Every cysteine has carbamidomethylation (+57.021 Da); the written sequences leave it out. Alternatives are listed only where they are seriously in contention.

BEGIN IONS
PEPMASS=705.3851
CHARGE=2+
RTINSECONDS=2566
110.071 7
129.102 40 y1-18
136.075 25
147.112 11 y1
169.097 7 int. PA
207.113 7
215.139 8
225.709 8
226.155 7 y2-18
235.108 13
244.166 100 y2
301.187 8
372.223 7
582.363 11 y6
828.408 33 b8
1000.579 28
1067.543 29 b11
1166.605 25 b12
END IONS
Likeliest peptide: KALEVGDDPAAVPK (0.90)
PTMs: none
Theoretical neutral mass: 1408.7562 Da
Precursor mass error: -0.4 ppm
Explained intensity: 70%
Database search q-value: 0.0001
Source protein: Ras-related protein RABA1f (LOC101256357, A0A3Q7JSS8)
Taxon: Solanum lycopersicum
Observed mass: 1408.756 Da
Order taken from the database: K1-D8, P9-A11

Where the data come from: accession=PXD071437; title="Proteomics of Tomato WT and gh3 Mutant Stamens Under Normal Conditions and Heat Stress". Source species: Solanum lycopersicum. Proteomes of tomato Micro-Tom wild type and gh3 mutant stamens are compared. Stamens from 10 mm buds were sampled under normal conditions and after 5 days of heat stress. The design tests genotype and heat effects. Sample conditions: strain: Micro-Tom; material: stamens from 10 mm floral buds. Protease: trypsin. The mass spectrometer used for acquisition was Q Exactive.